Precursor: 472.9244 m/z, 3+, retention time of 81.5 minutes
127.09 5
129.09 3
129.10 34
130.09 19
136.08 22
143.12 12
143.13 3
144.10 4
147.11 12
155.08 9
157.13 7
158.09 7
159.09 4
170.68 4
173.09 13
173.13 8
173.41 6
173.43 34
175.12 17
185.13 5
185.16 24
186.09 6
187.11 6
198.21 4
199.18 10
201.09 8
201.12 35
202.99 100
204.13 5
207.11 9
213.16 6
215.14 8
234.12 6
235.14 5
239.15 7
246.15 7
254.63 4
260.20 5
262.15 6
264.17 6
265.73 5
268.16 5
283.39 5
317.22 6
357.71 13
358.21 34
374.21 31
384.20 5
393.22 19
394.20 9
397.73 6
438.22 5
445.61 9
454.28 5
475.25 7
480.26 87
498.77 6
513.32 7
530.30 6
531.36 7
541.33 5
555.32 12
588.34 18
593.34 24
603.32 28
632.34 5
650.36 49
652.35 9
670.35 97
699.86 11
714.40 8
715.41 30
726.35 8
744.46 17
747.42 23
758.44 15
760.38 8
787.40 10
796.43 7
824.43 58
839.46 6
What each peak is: 175.12 y1, 246.15 y2, 393.22 y3, 480.26 y4, 593.34 y5, 650.36 y6, 747.42 y7, 374.21 y7^2, 555.32 b5, 670.35 b6, 384.20 b7^2, 824.43 b8, 158.09 y1-NH3, 632.34 y6-H2O, 239.15 b2-NH3, 652.35 b6-H2O, 796.43 a8, 268.16 internal PGL
ID: VREGLDPGLSFAR
ID confidence: 0.99
Formula: C62H101N19O19 | Precursor error: -0.5 ppm | Observed mass: 1415.751 Da

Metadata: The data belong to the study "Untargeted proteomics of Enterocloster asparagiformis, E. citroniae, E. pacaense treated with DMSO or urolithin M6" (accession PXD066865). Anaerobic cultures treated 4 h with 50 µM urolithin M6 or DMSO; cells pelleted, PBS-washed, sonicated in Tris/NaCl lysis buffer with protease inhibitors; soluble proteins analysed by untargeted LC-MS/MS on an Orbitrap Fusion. Sample conditions: material: cell lysate; treatment: vehicle (DMSO); time: 4 h. The digestion used trypsin. Instrument used: Orbitrap Fusion.